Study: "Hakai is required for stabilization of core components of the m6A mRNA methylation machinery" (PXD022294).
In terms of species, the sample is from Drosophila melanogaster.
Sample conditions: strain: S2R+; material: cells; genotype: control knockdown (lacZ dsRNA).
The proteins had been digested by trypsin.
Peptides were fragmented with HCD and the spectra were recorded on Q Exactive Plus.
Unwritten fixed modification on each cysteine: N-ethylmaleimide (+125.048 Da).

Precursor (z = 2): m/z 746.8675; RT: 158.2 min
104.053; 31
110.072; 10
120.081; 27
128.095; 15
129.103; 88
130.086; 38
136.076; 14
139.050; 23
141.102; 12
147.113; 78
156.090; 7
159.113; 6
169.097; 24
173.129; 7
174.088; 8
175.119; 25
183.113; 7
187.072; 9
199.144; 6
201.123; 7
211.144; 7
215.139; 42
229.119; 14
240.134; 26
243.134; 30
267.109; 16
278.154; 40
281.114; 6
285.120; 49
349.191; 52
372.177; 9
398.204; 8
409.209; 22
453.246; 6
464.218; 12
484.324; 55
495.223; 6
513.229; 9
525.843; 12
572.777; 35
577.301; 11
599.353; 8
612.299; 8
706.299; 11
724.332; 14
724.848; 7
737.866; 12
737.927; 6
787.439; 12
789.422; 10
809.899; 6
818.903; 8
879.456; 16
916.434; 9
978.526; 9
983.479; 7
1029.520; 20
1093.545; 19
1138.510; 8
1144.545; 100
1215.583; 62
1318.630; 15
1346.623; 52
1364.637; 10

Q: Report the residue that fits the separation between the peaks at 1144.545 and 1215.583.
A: A gap of 71.038 fits alanine (A), residue mass 71.037.

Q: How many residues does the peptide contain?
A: 12 residues in total.

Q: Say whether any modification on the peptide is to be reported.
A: No modification to report.

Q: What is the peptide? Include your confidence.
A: CTGYRPILDAMK (confidence 0.99)

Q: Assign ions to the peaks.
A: 1144.55 (b9); 129.10 (y1-H2O); 147.11 (y1); 1215.58 (b10); 349.19 (y3); 1346.62 (b11); 278.15 (y2); 130.09 (y1-NH3); 572.78 (b9++); 104.05 (imm(M)); 1029.52 (b8); 1318.63 (a11); 229.12 (int LD); 136.08 (imm(Y)); 464.22 (y4); 787.44 (y7); 737.87 (prec-H2O++); 577.30 (y5); 706.30 (b5); 187.07 (int DA); 916.43 (b7); 201.12 (int LD-CO); 211.14 (int PI)

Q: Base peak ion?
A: m/z 1144.545 corresponds to b9, i.e. the first 9 residues (CTGYRPILD), charge 1+.

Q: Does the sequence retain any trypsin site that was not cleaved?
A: No missed cleavages.